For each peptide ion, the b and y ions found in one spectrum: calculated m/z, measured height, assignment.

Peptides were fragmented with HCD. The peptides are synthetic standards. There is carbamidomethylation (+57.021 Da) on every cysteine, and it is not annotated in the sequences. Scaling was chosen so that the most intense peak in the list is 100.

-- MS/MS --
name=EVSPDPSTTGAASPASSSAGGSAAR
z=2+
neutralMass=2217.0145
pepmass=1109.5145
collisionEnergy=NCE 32
175.119, 6 [y1]
229.118, 6 [b2]
246.156, 4 [y2]
316.150, 6 [b3]
317.193, 4 [y3]
404.225, 3 [y4]
413.203, 1 [b4]
461.247, 5 [y5]
509.749, 1 [y12^2+]
518.268, 13 [y6]
528.230, 3 [b5]
589.305, 8 [y7]
625.283, 1 [b6]
676.337, 10 [y8]
703.337, 1 [y17^2+]
712.315, 2 [b7]
753.861, 1 [y18^2+]
763.369, 11 [y9]
813.362, 2 [b8]
845.903, 38 [y20^2+]
850.401, 14 [y10]
903.417, 1 [y21^2+]
914.410, 3 [b9]
921.438, 5 [y11]
951.943, 24 [y22^2+]
971.432, 2 [b10]
995.459, 12 [y23^2+]
1018.491, 100 [y12]
1042.469, 2 [b11]
1105.523, 61 [y13]
1113.506, 2 [b12]
1176.560, 44 [y14]
1200.538, 3 [b13]
1247.597, 15 [y15]
1304.619, 45 [y16]
1405.667, 27 [y17]
1506.714, 14 [y18]
1593.746, 5 [y19]
1690.799, 17 [y20]
1805.826, 2 [y21]
1902.879, 2 [y22]

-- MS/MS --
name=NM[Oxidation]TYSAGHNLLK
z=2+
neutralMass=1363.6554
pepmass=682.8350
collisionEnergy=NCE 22
147.113, 22 [y1]
260.197, 19 [y2]
262.086, 100 [b2]
363.133, 29 [b3]
373.281, 8 [y3]
487.324, 12 [y4]
526.197, 14 [b4]
552.296, 11 [y10^2+]
553.240, 12 [b10^2+]
609.782, 13 [b11^2+]
613.229, 10 [b5]
624.383, 4 [y5]
625.814, 22 [y11^2+]
681.404, 42 [y6]
684.266, 3 [b6]
752.441, 29 [y7]
839.473, 74 [y8]
878.346, 11 [b8]
1002.537, 45 [y9]
1103.584, 90 [y10]
1105.473, 14 [b10]
1218.557, 23 [b11]

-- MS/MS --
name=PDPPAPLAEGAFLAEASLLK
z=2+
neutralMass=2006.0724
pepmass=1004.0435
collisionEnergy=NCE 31
147.113, 2 [y1]
213.087, 6 [b2]
260.197, 3 [y2]
310.140, 4 [b3]
373.281, 1 [y3]
407.193, 2 [b4]
460.313, 1 [y4]
478.230, 9 [b5]
531.350, 2 [y5]
660.393, 1 [y6]
688.366, 1 [b7]
731.430, 1 [y7]
759.404, 2 [b8]
765.432, 4 [y15^2+]
800.951, 1 [y16^2+]
844.514, 1 [y8]
849.477, 2 [y17^2+]
888.446, 1 [b9]
898.004, 100 [y18^2+]
955.517, 1 [y19^2+]
991.582, 1 [y9]
1062.619, 1 [y10]
1119.641, 3 [y11]
1248.683, 3 [y12]
1319.721, 3 [y13]
1432.805, 1 [y14]
1529.857, 14 [y15]
1600.895, 1 [y16]
1697.947, 3 [y17]
1795.000, 1 [y18]

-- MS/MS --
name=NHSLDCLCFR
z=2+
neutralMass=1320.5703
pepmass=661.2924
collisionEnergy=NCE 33
175.119, 8 [y1]
252.109, 66 [b2]
322.187, 4 [y2]
339.141, 10 [b3]
452.225, 1 [b4]
482.218, 8 [y3]
567.252, 2 [b5]
604.271, 18 [y9^2+]
727.283, 1 [b6]
755.333, 35 [y5]
840.367, 1 [b7]
870.360, 30 [y6]
983.444, 40 [y7]
1000.398, 1 [b8]
1070.476, 100 [y8]

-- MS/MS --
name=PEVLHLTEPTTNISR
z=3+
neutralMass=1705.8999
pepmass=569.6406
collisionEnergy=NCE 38
175.119, 19 [y1]
227.103, 39 [b2]
262.151, 15 [y2]
288.661, 36 [b5^2+]
326.171, 42 [b3]
345.203, 6 [b6^2+]
375.235, 11 [y3]
394.717, 11 [y7^2+]
395.727, 10 [b7^2+]
439.255, 19 [b4]
460.248, 3 [b8^2+]
489.278, 23 [y4]
576.314, 43 [b5]
590.326, 44 [y5]
634.833, 3 [y11^2+]
689.398, 9 [b6]
691.373, 42 [y6]
691.375, 42 [y12^2+]
788.426, 100 [y7]
790.446, 9 [b7]
917.469, 20 [y8]
919.488, 8 [b8]
1018.516, 34 [y9]
1131.600, 14 [y10]
1268.659, 1 [y11]

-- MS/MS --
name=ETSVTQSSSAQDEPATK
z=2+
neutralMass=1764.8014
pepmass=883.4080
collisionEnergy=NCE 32
147.113, 7 [y1]
231.098, 11 [b2]
248.160, 15 [y2]
318.130, 23 [b3]
416.250, 100 [y4]
545.293, 27 [y5]
660.320, 18 [y6]
788.378, 12 [y7]
859.416, 18 [y8]
946.448, 25 [y9]
1033.480, 45 [y10]
1120.512, 69 [y11]
1248.570, 22 [y12]
1349.618, 63 [y13]

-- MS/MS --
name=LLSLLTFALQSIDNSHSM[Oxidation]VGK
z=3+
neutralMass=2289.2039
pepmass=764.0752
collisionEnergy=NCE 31
147.113, 37 [y1]
204.134, 40 [y2]
227.175, 100 [b2]
314.207, 72 [b3]
427.292, 20 [b4]
537.270, 18 [y5]
716.348, 34 [y13^2+]
751.867, 24 [y14^2+]
761.361, 19 [y7]
825.401, 36 [y15^2+]
990.431, 33 [y9]
1103.515, 16 [y10]
1190.547, 35 [y11]
1318.606, 26 [y12]

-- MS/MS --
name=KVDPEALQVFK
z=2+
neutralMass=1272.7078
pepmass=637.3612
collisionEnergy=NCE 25
147.113, 8 [y1]
228.171, 13 [b2]
294.181, 18 [y2]
343.198, 79 [b3]
377.211, 1 [b7^2+]
393.250, 5 [y3]
441.240, 3 [b8^2+]
466.266, 6 [y8^2+]
490.774, 3 [b9^2+]
521.308, 5 [y4]
523.779, 4 [y9^2+]
564.308, 1 [b10^2+]
569.293, 2 [b5]
573.314, 1 [y10^2+]
634.392, 4 [y5]
640.330, 3 [b6]
705.429, 5 [y6]
834.472, 2 [y7]
881.473, 8 [b8]
931.525, 100 [y8]
980.541, 16 [b9]
1046.552, 51 [y9]
1127.609, 8 [b10]
1145.620, 23 [y10]

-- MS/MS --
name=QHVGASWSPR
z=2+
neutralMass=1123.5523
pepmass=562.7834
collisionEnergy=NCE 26
175.119, 28 [y1]
266.125, 22 [b2]
272.172, 10 [y2]
359.204, 11 [y3]
365.193, 27 [b3]
498.754, 24 [y9^2+]
545.283, 49 [y4]
632.315, 33 [y5]
760.374, 100 [y7]
859.442, 90 [y8]